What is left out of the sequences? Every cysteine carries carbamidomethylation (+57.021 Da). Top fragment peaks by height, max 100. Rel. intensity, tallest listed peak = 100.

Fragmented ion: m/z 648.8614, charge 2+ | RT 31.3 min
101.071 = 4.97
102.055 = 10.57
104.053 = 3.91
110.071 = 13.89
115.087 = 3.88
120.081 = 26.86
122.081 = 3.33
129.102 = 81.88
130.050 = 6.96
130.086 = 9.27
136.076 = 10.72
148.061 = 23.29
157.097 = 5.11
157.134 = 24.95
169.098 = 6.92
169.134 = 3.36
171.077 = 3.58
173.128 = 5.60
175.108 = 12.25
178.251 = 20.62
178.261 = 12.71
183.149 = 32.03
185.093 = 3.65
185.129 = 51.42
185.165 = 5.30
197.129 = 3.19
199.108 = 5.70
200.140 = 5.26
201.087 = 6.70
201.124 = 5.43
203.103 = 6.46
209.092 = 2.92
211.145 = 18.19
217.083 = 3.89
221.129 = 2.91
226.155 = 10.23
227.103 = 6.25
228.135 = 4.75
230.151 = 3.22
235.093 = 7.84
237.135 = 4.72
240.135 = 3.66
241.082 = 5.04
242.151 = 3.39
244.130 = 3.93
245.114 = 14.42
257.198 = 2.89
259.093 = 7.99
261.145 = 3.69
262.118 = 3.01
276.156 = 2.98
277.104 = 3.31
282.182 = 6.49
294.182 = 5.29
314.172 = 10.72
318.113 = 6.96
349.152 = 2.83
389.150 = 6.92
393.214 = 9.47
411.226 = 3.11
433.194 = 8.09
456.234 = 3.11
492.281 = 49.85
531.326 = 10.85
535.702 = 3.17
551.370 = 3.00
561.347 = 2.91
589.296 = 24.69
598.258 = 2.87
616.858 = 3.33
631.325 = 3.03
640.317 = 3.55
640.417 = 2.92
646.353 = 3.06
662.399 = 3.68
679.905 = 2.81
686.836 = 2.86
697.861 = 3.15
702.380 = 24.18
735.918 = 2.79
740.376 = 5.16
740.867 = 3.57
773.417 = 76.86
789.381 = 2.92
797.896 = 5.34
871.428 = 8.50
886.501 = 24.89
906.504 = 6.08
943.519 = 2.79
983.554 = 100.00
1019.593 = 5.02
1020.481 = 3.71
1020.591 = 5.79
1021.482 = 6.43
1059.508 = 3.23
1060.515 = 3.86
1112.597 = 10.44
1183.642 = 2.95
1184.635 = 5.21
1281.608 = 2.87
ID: LAEPIAIRPTSE
Estimated probability: 0.99
Alternative assignments: none
Intensity explained: 53%
Bond coverage: 10 of 11
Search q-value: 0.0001
Protein: Bifunctional glutamate/proline--tRNA ligase (EPRS1, P07814)
Protein's organism: Homo sapiens
Neutral mass: 1295.708 Da
Residues whose order the peaks leave open: P9-T10
Matched peaks: 148.06 (y1), 235.09 (y2), 433.19 (y4), 589.30 (y5), 702.38 (y6), 773.42 (y7), 886.50 (y8), 983.55 (y9), 492.28 (y9^2), 1112.60 (y10), 1183.64 (y11), 185.13 (b2), 314.17 (b3), 411.23 (b4), 130.05 (y1-18), 217.08 (y2-18), 393.21 (b4-18), 157.13 (a2), 183.15 (internal PI-28), 199.11 (internal PT), 201.09 (internal AE), 209.09 (internal EP-18), 211.15 (internal PI), 227.10 (internal EP), 282.18 (internal PIA), 551.37 (internal PIAIR), 102.06 (imm. E)

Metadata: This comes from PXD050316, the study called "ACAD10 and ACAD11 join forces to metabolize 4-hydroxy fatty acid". The specimen is from Homo sapiens. The sample: material: cell lysate affinity pull-down; extract: anti-HA pull-down. The protease here was Glu-C. Instrument: Orbitrap Fusion Lumos; fragmentation: HCD.